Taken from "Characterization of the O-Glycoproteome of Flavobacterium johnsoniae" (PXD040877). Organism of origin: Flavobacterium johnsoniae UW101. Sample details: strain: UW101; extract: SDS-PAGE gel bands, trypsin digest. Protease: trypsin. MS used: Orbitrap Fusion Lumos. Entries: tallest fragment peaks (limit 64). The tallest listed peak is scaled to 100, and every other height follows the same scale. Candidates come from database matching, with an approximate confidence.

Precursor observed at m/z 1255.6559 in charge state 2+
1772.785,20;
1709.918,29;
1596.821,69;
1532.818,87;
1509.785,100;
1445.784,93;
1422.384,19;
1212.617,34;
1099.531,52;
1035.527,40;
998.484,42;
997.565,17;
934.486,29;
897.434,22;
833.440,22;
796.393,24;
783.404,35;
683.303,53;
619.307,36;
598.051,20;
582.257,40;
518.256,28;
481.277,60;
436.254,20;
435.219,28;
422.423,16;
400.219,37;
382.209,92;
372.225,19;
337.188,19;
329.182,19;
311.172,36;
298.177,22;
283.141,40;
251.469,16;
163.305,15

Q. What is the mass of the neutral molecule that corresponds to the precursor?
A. 2509.297 Da, where the mass equals 2 times (m/z − 1.00728).

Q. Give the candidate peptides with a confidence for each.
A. VAAGTVSNTISPSLLTTTLTM(ox)NSSK
Confidence: 0.99

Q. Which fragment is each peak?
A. y14 at 1509.785, y14-CH4SO at 1445.784, b5-H2O at 382.209, y15-CH4SO at 1532.818, y15 at 1596.821, b6-H2O at 481.277, y6 at 683.303, y10 at 1099.531, y9 at 998.484, y10-CH4SO at 1035.527, y5 at 582.257, b5 at 400.219, y6-CH4SO at 619.307, int NTI-H2O at 311.172, b9-H2O at 783.404, y11 at 1212.617, y9-CH4SO at 934.486, y16 at 1709.918, y4 at 435.219, y5-CH4SO at 518.256, y7 at 796.393, y8 at 897.434, int ISP at 298.177, y8-CH4SO at 833.440, int NTI at 329.182, a5 at 372.225